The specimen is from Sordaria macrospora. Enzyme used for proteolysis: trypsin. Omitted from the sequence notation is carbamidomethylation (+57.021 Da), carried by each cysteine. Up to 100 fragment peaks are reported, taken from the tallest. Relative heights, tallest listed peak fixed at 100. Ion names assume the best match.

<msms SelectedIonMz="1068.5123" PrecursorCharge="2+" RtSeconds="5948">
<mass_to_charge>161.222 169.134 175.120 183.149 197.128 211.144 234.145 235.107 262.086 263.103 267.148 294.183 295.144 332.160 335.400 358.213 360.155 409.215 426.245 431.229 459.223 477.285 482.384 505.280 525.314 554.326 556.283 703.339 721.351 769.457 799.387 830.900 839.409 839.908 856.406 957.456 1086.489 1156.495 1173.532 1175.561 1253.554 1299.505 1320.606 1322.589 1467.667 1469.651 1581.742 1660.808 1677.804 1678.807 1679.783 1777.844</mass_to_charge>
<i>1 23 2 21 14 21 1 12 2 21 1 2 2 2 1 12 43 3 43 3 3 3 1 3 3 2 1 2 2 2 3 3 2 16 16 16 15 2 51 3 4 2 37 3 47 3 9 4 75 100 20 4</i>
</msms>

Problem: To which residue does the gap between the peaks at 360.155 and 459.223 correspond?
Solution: The gap comes to 99.068. The residue that fits is valine (V), residue mass 99.068.

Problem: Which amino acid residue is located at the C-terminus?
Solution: R, that is, arginine.

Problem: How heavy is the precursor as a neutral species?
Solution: The calculation (m/z − 1.00728) × 2 returns 2135.010 Da.

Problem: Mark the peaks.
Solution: 175.120 y(1); 426.245 y(4); 525.314 y(5); 799.387 y(7); 856.406 y(8); 957.456 y(9); 1086.489 y(10); 1173.532 y(11); 1320.606 y(12); 1467.667 y(13); 1677.804 y(15); 839.409 y(15)++; 263.103 b(2); 360.155 b(3); 459.223 b(4); 409.215 y(4)-NH3; 1156.495 y(11)-NH3; 830.900 y(15)-NH3++; 235.107 a(2); 332.160 a(3); 431.229 a(4); 169.134 internal-PV-CO; 183.149 internal-PI-CO; 197.128 internal-PV; 211.144 internal-PI; 267.148 internal-FF-CO; 294.183 internal-PVP; 295.144 internal-FF; 358.213 internal-PIF; 505.280 internal-PIFF; 721.351 internal-PIFFSE; 1678.807 y(15) isotope

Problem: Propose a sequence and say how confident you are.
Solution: DFPVPIFFSETGCNVPGPR (prob. 0.99)

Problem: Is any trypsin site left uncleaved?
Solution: There are none.